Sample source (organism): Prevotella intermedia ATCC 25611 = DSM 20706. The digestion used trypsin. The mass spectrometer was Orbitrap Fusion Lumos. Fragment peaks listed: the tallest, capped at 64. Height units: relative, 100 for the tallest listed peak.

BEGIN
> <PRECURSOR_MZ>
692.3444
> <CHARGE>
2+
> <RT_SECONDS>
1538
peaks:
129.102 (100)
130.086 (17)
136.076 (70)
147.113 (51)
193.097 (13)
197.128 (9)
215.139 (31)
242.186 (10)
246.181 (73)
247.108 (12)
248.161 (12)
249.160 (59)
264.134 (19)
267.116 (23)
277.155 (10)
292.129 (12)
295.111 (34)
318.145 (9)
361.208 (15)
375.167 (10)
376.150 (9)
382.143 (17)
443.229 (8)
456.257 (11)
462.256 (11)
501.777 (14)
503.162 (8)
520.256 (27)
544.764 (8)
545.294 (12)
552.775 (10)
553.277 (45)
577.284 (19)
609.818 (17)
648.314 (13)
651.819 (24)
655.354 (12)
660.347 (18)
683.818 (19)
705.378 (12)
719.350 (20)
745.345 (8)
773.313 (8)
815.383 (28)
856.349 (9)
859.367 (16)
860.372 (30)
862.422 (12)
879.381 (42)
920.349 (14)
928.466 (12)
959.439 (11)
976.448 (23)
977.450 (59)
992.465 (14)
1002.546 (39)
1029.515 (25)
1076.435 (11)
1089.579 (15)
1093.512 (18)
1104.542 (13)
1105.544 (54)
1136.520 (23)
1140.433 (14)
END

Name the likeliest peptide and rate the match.
M[+15.9949]FSPSIKN[+0.9840]DVTK (0.99)

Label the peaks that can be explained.
129.102 [y1-H2O], 147.113 [y1], 1002.546 [y9], 295.111 [b2], 267.116 [a2], 1136.520 [b10], 577.284 [y5], 660.347 [prec-CH4SO^2], 382.143 [b3], 609.818 [y11-H2O^2], 130.086 [y1-NH3], 1089.579 [y10], 501.777 [y9^2], 545.294 [y10^2], 248.161 [y2], 705.378 [y6], 462.256 [y4], 318.145 [b3-CH4SO]

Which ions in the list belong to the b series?
b2, b3 and b10.